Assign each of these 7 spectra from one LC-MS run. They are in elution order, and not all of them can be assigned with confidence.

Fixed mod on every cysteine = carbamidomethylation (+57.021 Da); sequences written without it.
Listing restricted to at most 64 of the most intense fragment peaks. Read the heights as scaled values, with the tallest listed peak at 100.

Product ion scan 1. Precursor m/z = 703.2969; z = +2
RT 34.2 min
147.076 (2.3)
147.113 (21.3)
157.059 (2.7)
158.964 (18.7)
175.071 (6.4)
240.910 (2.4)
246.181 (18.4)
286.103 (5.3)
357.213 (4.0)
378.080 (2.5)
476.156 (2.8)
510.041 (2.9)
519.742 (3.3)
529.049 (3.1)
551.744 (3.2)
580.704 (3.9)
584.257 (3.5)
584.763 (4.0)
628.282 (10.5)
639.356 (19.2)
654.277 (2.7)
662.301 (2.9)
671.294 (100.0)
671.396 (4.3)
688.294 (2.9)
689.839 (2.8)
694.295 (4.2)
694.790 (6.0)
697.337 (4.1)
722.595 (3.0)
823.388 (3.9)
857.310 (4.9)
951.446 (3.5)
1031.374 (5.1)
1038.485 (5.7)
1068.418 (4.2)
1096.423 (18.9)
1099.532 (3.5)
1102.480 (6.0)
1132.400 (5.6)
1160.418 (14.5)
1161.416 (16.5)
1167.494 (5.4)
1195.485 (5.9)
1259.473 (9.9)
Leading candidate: no peptide assigned
Observed mass: 1404.579 Da

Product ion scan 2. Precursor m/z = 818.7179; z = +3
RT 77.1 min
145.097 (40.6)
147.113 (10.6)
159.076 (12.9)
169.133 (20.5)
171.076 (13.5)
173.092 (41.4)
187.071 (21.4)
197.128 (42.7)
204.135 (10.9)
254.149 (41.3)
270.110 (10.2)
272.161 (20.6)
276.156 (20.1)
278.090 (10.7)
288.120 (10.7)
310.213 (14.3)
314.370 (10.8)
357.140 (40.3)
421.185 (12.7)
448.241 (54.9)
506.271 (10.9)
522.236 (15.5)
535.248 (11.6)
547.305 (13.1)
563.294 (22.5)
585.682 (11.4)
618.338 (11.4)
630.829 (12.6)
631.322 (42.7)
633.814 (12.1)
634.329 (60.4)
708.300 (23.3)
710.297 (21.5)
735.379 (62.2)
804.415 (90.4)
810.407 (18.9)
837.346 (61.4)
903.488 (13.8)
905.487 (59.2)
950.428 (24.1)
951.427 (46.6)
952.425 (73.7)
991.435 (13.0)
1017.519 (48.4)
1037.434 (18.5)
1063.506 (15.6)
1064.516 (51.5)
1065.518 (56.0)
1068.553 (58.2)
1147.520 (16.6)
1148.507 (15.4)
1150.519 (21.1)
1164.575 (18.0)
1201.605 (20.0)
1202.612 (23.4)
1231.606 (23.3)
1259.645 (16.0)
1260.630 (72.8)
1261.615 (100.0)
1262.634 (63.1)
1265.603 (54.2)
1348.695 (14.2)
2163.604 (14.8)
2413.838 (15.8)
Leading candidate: unidentified
Observed mass: 2453.132 Da

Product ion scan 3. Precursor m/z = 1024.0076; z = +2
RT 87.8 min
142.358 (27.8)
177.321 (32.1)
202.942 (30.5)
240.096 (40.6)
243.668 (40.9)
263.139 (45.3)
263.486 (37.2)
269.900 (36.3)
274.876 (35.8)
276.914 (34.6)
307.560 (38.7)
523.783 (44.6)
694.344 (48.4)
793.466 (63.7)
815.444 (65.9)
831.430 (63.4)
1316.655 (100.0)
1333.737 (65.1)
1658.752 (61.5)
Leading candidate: unassigned
Observed mass: 2046.001 Da

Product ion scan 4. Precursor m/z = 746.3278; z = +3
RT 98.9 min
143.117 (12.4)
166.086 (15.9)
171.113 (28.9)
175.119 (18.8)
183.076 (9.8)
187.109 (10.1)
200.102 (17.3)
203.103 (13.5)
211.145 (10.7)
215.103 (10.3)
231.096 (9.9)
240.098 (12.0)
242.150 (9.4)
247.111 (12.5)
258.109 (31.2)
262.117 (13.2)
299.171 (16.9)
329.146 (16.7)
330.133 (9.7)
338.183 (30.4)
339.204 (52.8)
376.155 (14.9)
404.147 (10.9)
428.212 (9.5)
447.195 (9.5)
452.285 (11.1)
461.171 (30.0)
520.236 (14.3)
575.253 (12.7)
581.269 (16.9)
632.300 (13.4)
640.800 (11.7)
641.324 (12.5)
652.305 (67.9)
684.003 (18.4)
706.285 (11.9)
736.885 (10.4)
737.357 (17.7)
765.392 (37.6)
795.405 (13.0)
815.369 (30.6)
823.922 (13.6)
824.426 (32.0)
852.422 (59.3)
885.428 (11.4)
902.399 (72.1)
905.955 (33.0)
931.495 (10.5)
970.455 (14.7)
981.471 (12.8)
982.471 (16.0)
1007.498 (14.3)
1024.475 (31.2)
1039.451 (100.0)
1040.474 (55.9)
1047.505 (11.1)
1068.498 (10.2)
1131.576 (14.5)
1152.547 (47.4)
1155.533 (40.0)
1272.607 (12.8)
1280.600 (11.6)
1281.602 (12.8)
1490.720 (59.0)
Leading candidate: not identified
Observed mass: 2235.962 Da
Seems to contain ions of: VAQEYGVPLQLHSGSGFYER (3+), giving b2 171.113, y1 175.119, b3 299.171, b4 428.212, y7 815.369, y8 902.399, y10 1152.547, y11 1280.600

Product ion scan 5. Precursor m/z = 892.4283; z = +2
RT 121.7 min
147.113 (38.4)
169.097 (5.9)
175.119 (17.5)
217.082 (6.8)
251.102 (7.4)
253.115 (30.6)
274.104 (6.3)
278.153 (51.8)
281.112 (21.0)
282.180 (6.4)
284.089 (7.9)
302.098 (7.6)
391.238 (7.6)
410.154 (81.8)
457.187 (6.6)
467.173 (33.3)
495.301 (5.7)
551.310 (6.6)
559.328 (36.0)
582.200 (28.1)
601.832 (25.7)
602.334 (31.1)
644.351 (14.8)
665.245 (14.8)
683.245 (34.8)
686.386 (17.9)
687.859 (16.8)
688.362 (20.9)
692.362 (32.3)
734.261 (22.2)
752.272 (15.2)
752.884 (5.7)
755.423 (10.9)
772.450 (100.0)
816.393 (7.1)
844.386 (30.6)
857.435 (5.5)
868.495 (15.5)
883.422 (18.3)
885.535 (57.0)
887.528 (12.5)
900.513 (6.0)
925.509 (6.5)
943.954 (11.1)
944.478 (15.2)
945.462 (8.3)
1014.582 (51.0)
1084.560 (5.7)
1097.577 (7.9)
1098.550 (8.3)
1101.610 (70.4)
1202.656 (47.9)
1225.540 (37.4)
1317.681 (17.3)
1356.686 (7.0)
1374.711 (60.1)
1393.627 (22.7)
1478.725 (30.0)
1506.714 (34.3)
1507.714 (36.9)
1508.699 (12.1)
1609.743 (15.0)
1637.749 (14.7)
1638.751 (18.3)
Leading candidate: unassigned
Observed mass: 1782.842 Da

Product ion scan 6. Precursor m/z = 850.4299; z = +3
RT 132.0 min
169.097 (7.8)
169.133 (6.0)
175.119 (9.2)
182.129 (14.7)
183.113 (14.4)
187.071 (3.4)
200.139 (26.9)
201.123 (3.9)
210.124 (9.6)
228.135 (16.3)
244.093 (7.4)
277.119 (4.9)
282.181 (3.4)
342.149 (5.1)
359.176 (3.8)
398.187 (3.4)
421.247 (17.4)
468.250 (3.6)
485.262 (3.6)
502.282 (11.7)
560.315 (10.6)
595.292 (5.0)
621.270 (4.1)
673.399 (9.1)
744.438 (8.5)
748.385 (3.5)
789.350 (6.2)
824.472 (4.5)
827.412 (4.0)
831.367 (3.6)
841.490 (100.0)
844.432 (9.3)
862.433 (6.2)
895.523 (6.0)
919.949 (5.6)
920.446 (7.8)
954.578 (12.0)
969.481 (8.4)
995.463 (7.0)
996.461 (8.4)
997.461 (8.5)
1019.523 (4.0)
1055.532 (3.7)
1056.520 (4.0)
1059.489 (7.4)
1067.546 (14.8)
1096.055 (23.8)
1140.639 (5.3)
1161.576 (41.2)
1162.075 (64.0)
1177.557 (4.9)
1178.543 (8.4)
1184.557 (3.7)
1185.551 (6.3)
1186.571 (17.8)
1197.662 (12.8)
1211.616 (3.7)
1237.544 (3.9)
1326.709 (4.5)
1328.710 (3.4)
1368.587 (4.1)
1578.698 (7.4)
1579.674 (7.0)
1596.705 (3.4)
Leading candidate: none found
Observed mass: 2548.268 Da

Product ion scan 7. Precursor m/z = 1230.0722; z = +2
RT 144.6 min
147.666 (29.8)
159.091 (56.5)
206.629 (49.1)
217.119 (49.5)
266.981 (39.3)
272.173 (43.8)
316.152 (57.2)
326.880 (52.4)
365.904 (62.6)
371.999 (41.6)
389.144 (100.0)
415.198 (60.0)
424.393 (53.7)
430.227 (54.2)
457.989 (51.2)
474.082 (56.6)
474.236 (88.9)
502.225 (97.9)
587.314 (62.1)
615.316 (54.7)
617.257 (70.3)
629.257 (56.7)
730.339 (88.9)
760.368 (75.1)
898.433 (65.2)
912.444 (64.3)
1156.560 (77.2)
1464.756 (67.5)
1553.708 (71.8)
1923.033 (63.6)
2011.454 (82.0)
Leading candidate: unidentified
Observed mass: 2458.130 Da

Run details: The sample: organism: Bdellovibrio bacteriovorus; material: cells; extract: whole cell extract; method: Q Exactive, HCD, 120 min gradient. Digestion protease: trypsin. Fragmentation mode: HCD.